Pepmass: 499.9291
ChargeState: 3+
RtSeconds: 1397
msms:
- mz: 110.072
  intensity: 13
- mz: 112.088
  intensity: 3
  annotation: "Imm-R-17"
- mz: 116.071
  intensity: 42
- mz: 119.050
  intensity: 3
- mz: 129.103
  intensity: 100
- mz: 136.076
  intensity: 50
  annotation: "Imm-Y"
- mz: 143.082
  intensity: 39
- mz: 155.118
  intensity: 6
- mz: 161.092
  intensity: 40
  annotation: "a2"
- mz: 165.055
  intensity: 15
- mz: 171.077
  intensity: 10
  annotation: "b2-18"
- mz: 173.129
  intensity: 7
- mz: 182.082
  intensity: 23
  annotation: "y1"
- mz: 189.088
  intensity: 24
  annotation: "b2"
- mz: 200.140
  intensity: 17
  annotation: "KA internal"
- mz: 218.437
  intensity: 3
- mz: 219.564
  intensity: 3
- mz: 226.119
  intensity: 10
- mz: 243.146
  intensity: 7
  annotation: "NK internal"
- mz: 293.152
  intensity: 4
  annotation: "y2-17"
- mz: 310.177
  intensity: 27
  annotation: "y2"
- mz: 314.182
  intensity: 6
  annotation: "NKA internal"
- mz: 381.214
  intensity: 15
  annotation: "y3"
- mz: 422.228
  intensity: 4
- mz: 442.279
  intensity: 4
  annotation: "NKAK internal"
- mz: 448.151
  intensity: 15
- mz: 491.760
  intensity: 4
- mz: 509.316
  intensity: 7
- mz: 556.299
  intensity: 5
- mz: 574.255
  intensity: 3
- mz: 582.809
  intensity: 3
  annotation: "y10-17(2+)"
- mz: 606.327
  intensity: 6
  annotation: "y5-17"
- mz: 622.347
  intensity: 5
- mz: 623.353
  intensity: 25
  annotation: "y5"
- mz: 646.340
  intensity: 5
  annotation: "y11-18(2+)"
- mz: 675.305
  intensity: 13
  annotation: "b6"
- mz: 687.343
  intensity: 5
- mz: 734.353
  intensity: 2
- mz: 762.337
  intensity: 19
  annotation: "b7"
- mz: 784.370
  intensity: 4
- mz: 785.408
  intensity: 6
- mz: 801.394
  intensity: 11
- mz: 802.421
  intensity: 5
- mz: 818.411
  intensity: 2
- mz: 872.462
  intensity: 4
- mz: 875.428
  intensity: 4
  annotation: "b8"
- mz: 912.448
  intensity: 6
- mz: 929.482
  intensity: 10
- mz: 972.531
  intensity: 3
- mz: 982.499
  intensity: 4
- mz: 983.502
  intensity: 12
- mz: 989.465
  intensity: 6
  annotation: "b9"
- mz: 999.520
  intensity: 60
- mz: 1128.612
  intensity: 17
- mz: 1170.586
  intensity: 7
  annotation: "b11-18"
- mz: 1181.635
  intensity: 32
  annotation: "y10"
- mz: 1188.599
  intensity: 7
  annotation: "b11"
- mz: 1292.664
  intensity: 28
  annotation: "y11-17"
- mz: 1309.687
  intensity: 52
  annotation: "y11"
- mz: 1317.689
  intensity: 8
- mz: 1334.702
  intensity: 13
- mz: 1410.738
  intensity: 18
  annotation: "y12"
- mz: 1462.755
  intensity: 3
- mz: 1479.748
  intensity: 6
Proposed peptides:
1. STQSRDSINKAKY (0.99)
PTMs: none | Monoisotopic mass: 1496.7583 Da | Precursor error: +4.8 ppm | Bonds covered: 10 of 12 | Source protein: DNA polymerase delta subunit 2 (POLD2, P49005) | Taxon: Homo sapiens | Observed mass: 1496.765 Da

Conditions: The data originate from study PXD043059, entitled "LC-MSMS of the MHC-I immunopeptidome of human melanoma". Taxonomy: Homo sapiens. The sample: extract: MHC class I immunoprecipitated peptides. No protease step here; the peptides were measured undigested. Instrument | orbitrap.